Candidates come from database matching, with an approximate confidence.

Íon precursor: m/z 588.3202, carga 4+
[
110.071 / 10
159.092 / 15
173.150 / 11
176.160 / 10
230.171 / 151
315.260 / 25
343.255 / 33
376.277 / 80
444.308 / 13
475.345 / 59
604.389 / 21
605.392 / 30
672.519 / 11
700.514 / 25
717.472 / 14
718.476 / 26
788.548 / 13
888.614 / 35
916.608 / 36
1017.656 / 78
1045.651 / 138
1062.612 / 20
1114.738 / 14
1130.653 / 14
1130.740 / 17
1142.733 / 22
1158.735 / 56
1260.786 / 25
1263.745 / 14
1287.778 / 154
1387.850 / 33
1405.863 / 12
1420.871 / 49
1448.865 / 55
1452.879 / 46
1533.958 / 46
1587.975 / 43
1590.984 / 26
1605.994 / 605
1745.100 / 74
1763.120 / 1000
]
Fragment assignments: 159.09 imm(W) | 230.17 intact tag | 1114.74 a7 | 1142.73 b7
Possible peptides:
1. AK[+229.1629]GDK[+229.1629]IAIWTTEC[+57.0215]ENR [55%]

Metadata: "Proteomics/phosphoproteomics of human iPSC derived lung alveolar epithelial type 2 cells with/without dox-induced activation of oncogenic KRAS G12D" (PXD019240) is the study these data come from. Origin (species): Homo sapiens. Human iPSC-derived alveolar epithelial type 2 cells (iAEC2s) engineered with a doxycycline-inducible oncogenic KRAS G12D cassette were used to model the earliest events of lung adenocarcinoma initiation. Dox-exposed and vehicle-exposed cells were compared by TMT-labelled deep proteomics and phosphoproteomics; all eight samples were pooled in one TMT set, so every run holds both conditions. The sample: strain: iPSC line with NKX2-1 GFP and SFTPC tdTomato reporters; material: iPSC-derived alveolar epithelial type 2 cells; genotype: doxycycline-inducible KRAS G12D in AAVS1; extract: whole proteome; tmt mix: doxycycline vs vehicle. Enzymatic digestion was performed using trypsin. Recorded on Q Exactive HF-X. Where isotope peaks gave a fragment's charge, it was converted to its singly charged m/z.